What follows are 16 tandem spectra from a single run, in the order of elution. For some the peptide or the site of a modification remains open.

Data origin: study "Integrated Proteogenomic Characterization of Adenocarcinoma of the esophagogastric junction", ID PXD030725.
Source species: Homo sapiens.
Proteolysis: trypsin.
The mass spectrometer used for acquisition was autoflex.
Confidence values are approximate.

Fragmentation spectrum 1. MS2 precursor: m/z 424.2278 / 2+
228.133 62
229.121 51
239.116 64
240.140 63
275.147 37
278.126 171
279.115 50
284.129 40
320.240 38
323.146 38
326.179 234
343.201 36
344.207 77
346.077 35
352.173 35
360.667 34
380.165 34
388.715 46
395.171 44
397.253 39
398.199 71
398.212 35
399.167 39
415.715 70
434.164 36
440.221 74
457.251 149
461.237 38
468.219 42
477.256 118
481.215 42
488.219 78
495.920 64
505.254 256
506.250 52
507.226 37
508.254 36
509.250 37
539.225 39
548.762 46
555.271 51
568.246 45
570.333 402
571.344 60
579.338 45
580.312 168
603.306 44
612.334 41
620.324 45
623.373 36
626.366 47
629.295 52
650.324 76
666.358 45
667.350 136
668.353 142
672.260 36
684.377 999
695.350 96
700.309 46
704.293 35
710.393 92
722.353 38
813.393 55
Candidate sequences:
#1 [Delta:H(2)C(2)]-HNLNPAR (85%)
#2 other (15%)
Intensity explained: 51%
Explained peaks:
228.133	int NL
278.126	b2+
326.179	y3-NH3+
415.715	p-NH3++
440.221	y4-NH3+
457.251	y4+
477.256	a4+
488.219	b4-NH3+
505.254	b4+
570.333	y5+
667.350	y6-NH3+
684.377	y6+

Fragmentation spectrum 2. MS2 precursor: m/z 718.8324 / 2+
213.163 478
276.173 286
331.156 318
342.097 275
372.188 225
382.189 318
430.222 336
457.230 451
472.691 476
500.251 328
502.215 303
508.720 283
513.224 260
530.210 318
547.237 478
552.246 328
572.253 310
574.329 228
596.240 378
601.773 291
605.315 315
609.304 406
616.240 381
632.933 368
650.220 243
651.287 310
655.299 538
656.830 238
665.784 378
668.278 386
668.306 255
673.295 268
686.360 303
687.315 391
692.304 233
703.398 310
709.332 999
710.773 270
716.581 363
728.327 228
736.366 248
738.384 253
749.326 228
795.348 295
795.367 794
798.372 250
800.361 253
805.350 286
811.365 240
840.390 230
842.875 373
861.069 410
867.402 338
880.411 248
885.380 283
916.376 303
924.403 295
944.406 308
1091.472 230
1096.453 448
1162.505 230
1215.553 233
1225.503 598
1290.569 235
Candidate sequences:
#1 LRDDGEEEFAGAK (80%)
#2 other (20%)
Explained peaks:
500.251	b4+
668.306	b6-H2O+
880.411	y8+
944.406	b8+
1091.472	b9+
1162.505	b10+
1290.569	b12+

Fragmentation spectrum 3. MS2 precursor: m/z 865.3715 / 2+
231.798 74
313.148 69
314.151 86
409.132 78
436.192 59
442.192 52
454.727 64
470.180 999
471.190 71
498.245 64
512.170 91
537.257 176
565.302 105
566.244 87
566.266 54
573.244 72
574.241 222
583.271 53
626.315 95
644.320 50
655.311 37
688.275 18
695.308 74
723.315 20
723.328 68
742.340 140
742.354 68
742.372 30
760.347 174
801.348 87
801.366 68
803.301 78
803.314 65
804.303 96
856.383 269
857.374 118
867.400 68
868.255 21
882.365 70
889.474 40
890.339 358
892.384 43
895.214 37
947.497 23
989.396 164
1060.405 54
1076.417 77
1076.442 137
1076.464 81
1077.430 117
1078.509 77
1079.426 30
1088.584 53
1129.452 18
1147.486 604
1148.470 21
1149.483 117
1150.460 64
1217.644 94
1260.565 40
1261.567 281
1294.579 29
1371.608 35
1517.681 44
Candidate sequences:
#1 [Delta:H(2)C(2)]-EGQEIASVSDDHTC[Carbamidomethyl]R (90%)
Intensity explained: 51%
Explained peaks:
313.148	a3+
436.192	y3+
442.192	a4+
470.180	b4+
566.244	b5-NH3+
574.241	y10++
583.271	b5+
688.275	y5+
695.308	y12++
723.328	b7-H2O+
803.314	y6+
856.383	p-H2O++
890.339	y7+
989.396	y8+
1076.442	y9+
1129.452	y10-H2O+
1147.486	y10+
1260.565	y11+
1294.579	b12+
1371.608	y12-H2O+
1517.681	y13+

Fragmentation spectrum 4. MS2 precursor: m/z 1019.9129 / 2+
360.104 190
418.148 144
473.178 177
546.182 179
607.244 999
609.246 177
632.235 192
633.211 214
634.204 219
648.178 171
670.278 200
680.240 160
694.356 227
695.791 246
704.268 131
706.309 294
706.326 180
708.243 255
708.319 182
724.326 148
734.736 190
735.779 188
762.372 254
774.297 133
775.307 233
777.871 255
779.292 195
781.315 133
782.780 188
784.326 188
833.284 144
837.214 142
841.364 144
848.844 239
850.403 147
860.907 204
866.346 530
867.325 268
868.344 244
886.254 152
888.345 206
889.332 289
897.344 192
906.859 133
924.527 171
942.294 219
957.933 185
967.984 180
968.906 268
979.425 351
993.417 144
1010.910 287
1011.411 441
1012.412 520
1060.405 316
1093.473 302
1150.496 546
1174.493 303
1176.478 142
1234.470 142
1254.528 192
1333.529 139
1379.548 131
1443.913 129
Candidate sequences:
#1 DIDEC[Carbamidomethyl]QQGNLC[Carbamidomethyl]VN[Deamidated]GQC[Carbamidomethyl]K (85%)
#2 other (15%)
Intensity explained: 35%
Explained peaks:
473.178	b4+
607.244	y5+
633.211	b5+
706.326	y6+
775.307	y13-NH3++
866.346	y7+
889.332	b7+
897.344	y15-NH3++
979.425	y8+
1010.910	p-H2O++
1011.411	p-NH3++
1060.405	b9+
1093.473	y9+
1150.496	y10+
1333.529	b11+

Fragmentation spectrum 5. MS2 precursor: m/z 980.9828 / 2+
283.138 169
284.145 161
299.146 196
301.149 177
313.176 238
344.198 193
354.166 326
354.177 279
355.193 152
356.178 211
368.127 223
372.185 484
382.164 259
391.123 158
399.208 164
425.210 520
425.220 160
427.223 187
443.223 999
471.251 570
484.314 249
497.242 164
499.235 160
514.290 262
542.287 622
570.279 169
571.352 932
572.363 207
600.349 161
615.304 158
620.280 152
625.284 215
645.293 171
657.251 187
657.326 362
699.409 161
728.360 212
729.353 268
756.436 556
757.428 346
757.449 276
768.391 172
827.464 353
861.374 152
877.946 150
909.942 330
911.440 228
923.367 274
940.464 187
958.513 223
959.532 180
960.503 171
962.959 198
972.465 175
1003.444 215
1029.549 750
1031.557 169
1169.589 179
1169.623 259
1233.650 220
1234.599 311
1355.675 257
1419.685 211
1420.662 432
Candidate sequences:
#1 AASAAAVDAGM[Oxidation]AMAGQSPVLR (99%)
Intensity explained: 46%
Explained peaks:
283.138	b4-H2O+
301.149	b4+
354.177	b5-H2O+
372.185	b5+
425.210	b6-H2O+
443.223	b6+
542.287	b7+
571.352	y5+
657.326	b8+
699.409	y6+
728.360	b9+
756.436	y7+
827.464	y8+
877.946	y19-CH4SO++
909.942	y19++
958.513	y9+
972.465	p-NH3++
1003.444	b12+
1029.549	y10+
1355.675	y14-CH4SO+
1419.685	y14+

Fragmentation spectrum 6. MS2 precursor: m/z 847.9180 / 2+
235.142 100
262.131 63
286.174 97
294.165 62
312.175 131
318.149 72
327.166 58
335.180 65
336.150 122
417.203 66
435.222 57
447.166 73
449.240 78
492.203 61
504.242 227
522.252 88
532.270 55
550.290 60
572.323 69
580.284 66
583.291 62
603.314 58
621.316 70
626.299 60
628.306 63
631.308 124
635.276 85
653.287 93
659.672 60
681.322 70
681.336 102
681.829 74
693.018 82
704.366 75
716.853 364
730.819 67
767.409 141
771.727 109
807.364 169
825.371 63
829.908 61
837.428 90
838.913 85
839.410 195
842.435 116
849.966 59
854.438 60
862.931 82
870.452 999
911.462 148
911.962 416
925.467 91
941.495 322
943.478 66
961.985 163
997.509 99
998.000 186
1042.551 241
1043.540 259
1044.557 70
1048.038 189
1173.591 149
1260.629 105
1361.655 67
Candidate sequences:
#1 YVATSMTAPSNFLHR (99%)
Intensity explained: 48%
Explained peaks:
235.142	a2+
294.165	y2-H2O+
312.175	y2+
417.203	b4-H2O+
435.222	b4+
504.242	b5-H2O+
522.252	b5+
572.323	y4+
635.276	b6-H2O+
653.287	b6+
681.336	y12++
716.853	y13++
807.364	b8-H2O+
825.371	b8+
838.913	p-H2O++
839.410	p-NH3++
870.452	y7+
941.495	y8+
1042.551	y9+
1173.591	y10+
1260.629	y11+
1361.655	y12+

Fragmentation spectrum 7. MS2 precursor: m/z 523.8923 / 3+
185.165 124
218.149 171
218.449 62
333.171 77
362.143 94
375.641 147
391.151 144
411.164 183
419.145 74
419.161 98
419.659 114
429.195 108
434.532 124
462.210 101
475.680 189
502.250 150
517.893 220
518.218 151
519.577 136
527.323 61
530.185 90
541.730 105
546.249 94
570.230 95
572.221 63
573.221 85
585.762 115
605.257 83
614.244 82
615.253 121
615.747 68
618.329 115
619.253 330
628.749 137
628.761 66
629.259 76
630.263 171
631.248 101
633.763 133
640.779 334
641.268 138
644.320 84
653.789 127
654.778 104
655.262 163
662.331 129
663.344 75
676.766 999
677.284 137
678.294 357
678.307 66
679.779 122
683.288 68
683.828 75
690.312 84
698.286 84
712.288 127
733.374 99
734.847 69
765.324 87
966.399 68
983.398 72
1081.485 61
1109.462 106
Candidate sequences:
#1 DVVIC[Carbamidomethyl]PDASLEDAK + a calcium ion in place of two protons (+37.947 Da) (site open) (90%)
Explained peaks:
218.149	y2+
333.171	y3+
517.893	p-H2O+++
518.218	p-NH3+++
572.221	y10++
628.761	y11++
629.259	y11++ isotope
644.320	y6-H2O+
662.331	y6+
678.294	y12++
733.374	y7+
983.398	y9+

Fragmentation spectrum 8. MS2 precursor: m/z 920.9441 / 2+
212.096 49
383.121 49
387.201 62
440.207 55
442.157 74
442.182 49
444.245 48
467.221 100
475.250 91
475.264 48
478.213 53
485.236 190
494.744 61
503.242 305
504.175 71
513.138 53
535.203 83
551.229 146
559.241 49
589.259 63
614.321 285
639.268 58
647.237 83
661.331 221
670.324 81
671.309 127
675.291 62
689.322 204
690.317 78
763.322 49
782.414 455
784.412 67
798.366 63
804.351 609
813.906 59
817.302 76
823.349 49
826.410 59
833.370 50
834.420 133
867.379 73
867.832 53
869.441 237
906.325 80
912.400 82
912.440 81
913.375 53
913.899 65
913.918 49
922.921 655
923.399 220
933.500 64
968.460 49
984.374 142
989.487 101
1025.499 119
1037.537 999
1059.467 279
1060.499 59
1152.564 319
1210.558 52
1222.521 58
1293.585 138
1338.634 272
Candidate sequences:
#1 SGASSLWDPASPAPTSGPR (90%)
Intensity explained: 53%
Explained peaks:
387.201	int SLW
475.250	a6+
485.236	b6-H2O+
503.242	b6+
614.321	y6+
661.331	a7+
671.309	b7-H2O+
689.322	b7+
782.414	y8+
804.351	b8+
869.441	y9+
1037.537	y11+
1059.467	b11+
1152.564	y12+
1338.634	y13+

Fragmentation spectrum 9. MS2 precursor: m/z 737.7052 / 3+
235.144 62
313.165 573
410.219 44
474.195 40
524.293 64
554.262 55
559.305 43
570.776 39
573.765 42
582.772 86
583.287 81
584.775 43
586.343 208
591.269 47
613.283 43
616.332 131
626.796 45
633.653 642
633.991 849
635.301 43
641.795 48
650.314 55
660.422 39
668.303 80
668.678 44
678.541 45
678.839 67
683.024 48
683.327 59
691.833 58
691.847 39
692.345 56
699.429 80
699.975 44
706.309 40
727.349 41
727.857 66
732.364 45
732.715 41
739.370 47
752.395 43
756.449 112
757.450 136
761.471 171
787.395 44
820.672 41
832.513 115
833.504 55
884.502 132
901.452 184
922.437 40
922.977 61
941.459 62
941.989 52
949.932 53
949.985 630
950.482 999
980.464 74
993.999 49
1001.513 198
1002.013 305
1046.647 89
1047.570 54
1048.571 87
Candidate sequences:
#1 WKPPM[Oxidation]ID[Dehydrated]NPSYQGIWKPR (20%)
#2 W[Oxidation]KPPMID[Dehydrated]NPSYQGIWKPR (10%)
#3 other (70%)
Localization is not certain.
Explained peaks for the leading candidate:
524.293	y8++
582.772	b10++
586.343	y4+
616.332	y10++
699.429	y5+
756.449	y6+
884.502	y7+
980.464	b8+
1047.570	y8+

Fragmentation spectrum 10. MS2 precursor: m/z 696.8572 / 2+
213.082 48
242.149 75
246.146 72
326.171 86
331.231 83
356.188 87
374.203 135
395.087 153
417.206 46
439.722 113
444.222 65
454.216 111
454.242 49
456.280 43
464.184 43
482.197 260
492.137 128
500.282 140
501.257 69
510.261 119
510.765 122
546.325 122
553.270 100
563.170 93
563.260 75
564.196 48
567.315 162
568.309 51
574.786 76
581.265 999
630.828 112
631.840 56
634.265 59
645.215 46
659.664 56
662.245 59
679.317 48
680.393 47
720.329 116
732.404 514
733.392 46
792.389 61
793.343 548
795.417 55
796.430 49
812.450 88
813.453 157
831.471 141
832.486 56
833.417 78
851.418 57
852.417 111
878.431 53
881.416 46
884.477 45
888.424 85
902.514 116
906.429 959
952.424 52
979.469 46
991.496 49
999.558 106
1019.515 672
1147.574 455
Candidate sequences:
#1 HSEQVPDILQLN (99%)
Intensity explained: 60%
Explained peaks:
242.149	int LQ
246.146	y2+
326.171	int PDI
374.203	y3+
464.184	b4-H2O+
482.197	b4+
501.257	b9-H2O++
510.261	b9++
510.765	b9++ isotope
553.270	a5+
563.260	b5-H2O+
567.315	int PDILQ
581.265	b5+
630.828	b11++
680.393	int PDILQL
793.343	b7+
795.417	y7-NH3+
812.450	y7+
878.431	a8+
888.424	b8-H2O+
906.429	b8+
1019.515	b9+
1147.574	b10+

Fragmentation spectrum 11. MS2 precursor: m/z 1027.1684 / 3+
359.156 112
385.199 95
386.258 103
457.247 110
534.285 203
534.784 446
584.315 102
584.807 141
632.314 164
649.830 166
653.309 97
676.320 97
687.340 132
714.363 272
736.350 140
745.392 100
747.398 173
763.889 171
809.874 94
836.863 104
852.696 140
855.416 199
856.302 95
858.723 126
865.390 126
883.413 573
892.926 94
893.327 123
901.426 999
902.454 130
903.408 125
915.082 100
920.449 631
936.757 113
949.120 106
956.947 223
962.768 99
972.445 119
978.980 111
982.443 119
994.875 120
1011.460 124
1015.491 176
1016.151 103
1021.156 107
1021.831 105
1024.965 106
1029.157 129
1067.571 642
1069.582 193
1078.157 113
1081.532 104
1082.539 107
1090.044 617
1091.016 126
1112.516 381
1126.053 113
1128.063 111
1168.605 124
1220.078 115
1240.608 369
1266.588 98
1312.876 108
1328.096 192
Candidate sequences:
#1 SSPIQESTAPELPSETQETPGPALC[Carbamidomethyl]SPLR (90%)
Intensity explained: 44%
Explained peaks:
359.156	int ETQ
457.247	y8++
534.285	y10++
584.807	y11++
632.314	y5+
653.309	int PELPSE
745.392	y6+
763.889	y14++
883.413	b9-H2O+
901.426	b9+
920.449	y17++
1021.156	p-H2O+++
1067.571	y10+
1081.532	y20-NH3++
1090.044	y20++
1168.605	y11+
1240.608	b12+

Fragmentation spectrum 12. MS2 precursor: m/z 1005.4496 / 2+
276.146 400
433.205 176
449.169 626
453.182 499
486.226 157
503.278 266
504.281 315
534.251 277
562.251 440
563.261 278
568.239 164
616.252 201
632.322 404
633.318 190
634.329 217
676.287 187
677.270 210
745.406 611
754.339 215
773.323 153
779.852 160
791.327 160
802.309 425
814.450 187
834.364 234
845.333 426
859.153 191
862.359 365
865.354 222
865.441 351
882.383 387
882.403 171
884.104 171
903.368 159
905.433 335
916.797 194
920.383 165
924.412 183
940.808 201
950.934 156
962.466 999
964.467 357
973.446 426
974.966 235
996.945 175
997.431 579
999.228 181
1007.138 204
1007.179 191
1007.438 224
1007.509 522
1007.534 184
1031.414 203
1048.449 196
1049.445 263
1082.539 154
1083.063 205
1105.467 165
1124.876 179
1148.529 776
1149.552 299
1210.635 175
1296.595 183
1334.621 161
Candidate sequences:
#1 M[Oxidation]VSDINN[Deamidated]AWGC[Carbamidomethyl]LEQVEK (65%)
#2 M[Oxidation]VSDIN[Deamidated]NAWGC[Carbamidomethyl]LEQVEK (35%)
Localization is not certain.
Explained peaks for the leading candidate:
449.169	b4+
503.278	y4+
562.251	b5+
632.322	y5+
676.287	b6+
745.406	y6+
773.323	b7-H2O+
791.327	b7+
834.364	a8+
845.333	b8-NH3+
862.359	b8+
882.403	y15++
905.433	y7+
962.466	y8+
973.446	p-CH4SO++
996.945	p-NH3++
1031.414	b9-NH3+
1048.449	b9+
1105.467	b10+
1148.529	y9+
1334.621	y11+

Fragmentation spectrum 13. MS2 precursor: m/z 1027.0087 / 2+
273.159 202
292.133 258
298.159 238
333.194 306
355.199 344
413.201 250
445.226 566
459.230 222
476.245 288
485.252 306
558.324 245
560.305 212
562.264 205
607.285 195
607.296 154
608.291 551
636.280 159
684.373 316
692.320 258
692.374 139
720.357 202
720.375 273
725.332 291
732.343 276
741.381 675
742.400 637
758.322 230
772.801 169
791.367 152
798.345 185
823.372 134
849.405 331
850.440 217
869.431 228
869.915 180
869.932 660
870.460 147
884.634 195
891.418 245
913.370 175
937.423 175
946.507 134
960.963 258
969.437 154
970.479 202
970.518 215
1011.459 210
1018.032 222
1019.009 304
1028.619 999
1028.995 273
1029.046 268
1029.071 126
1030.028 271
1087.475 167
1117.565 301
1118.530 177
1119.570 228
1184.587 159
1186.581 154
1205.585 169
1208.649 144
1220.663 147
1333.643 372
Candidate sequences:
#1 MLAQYIESFTQGSIEAHK (50%)
#2 other (50%)
Explained peaks:
298.159	b3-H2O+
607.296	b5+
684.373	y6+
720.375	b6+
741.381	y7+
849.405	b7+
869.431	y8+
970.479	y9+
1117.565	y10+
1184.587	b10+
1186.581	y11-H2O+
1333.643	y12+

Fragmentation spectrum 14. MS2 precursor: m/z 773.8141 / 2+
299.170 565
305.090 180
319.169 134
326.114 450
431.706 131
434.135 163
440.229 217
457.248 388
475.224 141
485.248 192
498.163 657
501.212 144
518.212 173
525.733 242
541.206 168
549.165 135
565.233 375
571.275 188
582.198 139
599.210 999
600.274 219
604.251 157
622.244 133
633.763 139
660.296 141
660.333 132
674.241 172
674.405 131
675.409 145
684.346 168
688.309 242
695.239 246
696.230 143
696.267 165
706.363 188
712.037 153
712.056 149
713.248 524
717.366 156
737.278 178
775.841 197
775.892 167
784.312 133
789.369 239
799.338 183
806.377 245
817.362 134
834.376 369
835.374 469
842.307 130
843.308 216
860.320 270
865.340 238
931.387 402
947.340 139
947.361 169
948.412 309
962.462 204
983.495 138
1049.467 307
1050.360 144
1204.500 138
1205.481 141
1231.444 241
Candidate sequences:
#1 ALNWDSFNTGDC[Carbamidomethyl]F (99%)
Intensity explained: 46%
Explained peaks:
299.170	b3+
326.114	y2+
434.135	int TGDC[Carbamidomethyl]
485.248	b4+
498.163	y4+
599.210	y5+
600.274	b5+
695.239	y6-H2O+
696.230	y6-NH3+
713.248	y6+
806.377	a7+
834.376	b7+
842.307	y7-H2O+
860.320	y7+
931.387	b8-NH3+
947.361	y8+
948.412	b8+
1049.467	b9+
1204.500	b11-NH3+
1231.444	y10-NH3+

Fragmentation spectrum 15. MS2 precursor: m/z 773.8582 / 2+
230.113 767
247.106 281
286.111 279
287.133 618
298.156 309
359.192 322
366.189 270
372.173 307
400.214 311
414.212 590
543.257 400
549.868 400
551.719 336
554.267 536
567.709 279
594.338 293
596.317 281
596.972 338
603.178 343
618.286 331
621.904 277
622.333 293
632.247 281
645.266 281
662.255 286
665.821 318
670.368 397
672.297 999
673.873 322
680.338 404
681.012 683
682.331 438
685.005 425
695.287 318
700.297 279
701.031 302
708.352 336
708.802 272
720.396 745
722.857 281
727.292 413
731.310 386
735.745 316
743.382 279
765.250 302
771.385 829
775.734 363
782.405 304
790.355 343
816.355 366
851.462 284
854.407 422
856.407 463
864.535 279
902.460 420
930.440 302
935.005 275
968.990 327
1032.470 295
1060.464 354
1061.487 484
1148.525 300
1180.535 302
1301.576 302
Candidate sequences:
#1 NWIEEVTGMSIGPN (99%)
Intensity explained: 21%
Explained peaks:
230.113	y2+
287.133	y3+
400.214	y4+
414.212	b3+
543.257	b4+
618.286	y6+
672.297	b5+
854.407	b7-H2O+
1032.470	a9+
1060.464	b9+

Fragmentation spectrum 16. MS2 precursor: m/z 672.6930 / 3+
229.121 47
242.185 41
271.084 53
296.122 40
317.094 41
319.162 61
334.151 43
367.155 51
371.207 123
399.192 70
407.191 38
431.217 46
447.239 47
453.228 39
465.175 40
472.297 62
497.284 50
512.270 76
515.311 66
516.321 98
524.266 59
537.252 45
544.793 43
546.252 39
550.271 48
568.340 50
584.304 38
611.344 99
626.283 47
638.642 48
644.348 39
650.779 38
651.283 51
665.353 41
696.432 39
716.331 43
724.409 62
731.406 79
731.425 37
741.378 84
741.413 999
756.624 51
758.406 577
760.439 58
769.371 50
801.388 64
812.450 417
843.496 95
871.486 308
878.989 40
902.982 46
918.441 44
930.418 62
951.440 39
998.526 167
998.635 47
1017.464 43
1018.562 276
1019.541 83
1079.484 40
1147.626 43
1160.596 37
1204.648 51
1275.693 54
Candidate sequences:
#1 [Delta:H(2)C(2)]-KEDLVFIFWAPESAPLK (45%)
#2 other (55%)
Explained peaks:
242.185	y2-H2O+
371.207	y7++
399.192	b3+
447.239	int IFW
512.270	b4+
515.311	y5+
611.344	b5+
741.378	b6-NH3+
741.413	y7+
758.406	b6+
812.450	y8+
843.496	a7+
871.486	b7+
998.526	y9+
1018.562	b8+
1204.648	b9+
1275.693	b10+